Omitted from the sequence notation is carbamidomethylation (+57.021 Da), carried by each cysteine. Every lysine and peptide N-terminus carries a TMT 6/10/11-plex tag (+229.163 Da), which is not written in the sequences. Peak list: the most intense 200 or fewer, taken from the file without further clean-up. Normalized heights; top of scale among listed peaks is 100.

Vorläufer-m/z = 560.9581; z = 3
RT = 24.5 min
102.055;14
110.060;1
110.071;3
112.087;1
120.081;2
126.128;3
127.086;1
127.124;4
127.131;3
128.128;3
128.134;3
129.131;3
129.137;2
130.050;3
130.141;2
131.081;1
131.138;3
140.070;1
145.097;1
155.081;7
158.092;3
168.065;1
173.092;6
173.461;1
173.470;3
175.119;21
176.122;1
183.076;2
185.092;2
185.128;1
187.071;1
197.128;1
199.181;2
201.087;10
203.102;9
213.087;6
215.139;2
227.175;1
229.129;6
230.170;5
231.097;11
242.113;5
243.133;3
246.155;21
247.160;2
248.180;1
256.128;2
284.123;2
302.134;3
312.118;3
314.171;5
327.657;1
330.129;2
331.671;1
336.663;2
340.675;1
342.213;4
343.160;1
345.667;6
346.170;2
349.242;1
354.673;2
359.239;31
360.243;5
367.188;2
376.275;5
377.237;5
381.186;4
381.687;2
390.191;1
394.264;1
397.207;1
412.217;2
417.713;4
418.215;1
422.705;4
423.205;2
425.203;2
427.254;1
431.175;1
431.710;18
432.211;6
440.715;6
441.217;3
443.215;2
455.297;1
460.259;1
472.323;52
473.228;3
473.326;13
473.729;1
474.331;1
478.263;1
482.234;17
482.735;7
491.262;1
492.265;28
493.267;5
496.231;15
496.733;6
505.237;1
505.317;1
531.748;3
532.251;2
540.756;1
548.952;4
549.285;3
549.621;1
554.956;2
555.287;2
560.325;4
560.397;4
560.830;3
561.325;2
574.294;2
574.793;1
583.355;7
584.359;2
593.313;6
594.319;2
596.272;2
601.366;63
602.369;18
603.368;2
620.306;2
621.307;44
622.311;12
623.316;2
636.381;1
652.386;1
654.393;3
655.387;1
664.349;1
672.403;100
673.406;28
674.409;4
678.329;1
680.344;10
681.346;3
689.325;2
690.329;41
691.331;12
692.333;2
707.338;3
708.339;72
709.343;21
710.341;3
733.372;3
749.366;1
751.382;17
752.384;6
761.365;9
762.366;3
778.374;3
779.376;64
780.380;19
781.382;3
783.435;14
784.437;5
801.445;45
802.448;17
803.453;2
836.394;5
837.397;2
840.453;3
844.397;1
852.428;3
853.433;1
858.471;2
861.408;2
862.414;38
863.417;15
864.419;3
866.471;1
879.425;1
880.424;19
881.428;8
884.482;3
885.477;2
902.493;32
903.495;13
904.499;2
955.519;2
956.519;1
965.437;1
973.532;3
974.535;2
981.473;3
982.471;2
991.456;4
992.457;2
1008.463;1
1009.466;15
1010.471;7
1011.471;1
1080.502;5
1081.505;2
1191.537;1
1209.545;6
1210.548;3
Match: FDESATEAELIAR, near certain, 99%
Elemental formula: C70[13C]4H118N17[15N]O26
Calculated mass: 1679.8569 Da
Error: -2.6 ppm
Matched intensity: 83%
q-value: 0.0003
Ions assigned: 175.119 y1, 246.155 y2, 359.239 y3, 472.323 y4, 601.366 y5, 672.403 y6, 801.445 y7, 902.493 y8, 973.532 y9, 397.207 y11+++, 377.237 b1, 492.265 b2, 621.307 b3, 708.339 b4, 779.376 b5, 880.424 b6, 1009.466 b7, 1080.502 b8, 1209.545 b9, 158.092 y1-NH3, 229.129 y2-NH3, 342.213 y3-NH3, 455.297 y4-NH3, 583.355 y5-H2O, 654.393 y6-H2O, 783.435 y7-H2O, 884.482 y8-H2O, 955.519 y9-H2O, 478.263 y9-H2O++, 690.329 b4-H2O, 761.365 b5-H2O, 862.414 b6-H2O, 991.456 b7-H2O, 1191.537 b9-H2O, 349.242 a1, 593.313 a3, 680.344 a4, 751.382 a5, 852.428 a6, 981.473 a7, 554.956 parent-H2O+++, 145.097 int AT-CO, 155.081 int AT-H2O, 173.092 int AT, 183.076 int EA-H2O, 185.128 int IA, 199.181 int LI-CO, 201.087 int EA, 203.102 int TE-CO, 213.087 int TE-H2O, 215.139 int EL-CO, 227.175 int LI, 231.097 int TE, 243.133 int EL, 284.123 int ATE-H2O, 302.134 int ATE, 312.118 int EAE-H2O, 314.171 int AEL, 330.129 int EAE, 427.254 int AELI, 431.175 int TEAE, 443.215 int EAEL, 102.055 immonium E, 112.087 immonium R-NH3, 120.081 immonium F, 230.170 whole tag, 126.128 tag reporter, 127.124 tag reporter, 127.131 tag reporter, 128.128 tag reporter, 128.134 tag reporter, 129.131 tag reporter, 129.137 tag reporter, 130.141 tag reporter, 131.138 tag reporter, 176.122 y1 iso1, 247.160 y2 iso1, 360.243 y3 iso1, 473.326 y4 iso1, 474.331 y4 iso2, 493.267 b2 iso1, 555.287 parent-H2O+++ iso1, 584.359 y5-H2O iso1, 594.319 a3 iso1, 602.369 y5 iso1, 603.368 y5 iso2, 622.311 b3 iso1, 623.316 b3 iso2, 673.406 y6 iso1, 674.409 y6 iso2, 681.346 a4 iso1, 691.331 b4-H2O iso1, 692.333 b4-H2O iso2, 709.343 b4 iso1, 710.341 b4 iso2, 752.384 a5 iso1, 762.366 b5-H2O iso1, 780.380 b5 iso1, 781.382 b5 iso2, 784.437 y7-H2O iso1, 802.448 y7 iso1, 803.453 y7 iso2, 853.433 a6 iso1, 863.417 b6-H2O iso1, 864.419 b6-H2O iso2, 881.428 b6 iso1, 903.495 y8 iso1, 904.499 y8 iso2, 956.519 y9-H2O iso1, 974.535 y9 iso1, 982.471 a7 iso1, 992.457 b7-H2O iso1, 1010.471 b7 iso1, 1011.471 b7 iso2, 1081.505 b8 iso1, 1210.548 b9 iso1

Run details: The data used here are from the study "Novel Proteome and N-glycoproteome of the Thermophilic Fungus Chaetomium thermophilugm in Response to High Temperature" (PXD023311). The sample analysed here came from Thermochaetoides thermophila. Conditions of this sample: strain: CGMCC 3.17990; material: mycelium; medium: CCM medium; time: 3 days growth; temperature: 30, 50 and 55 °C mixed in one TMT set; fraction: 1. The protein sample was treated with trypsin for digestion. Instrument and fragmentation method: Q Exactive Plus, HCD.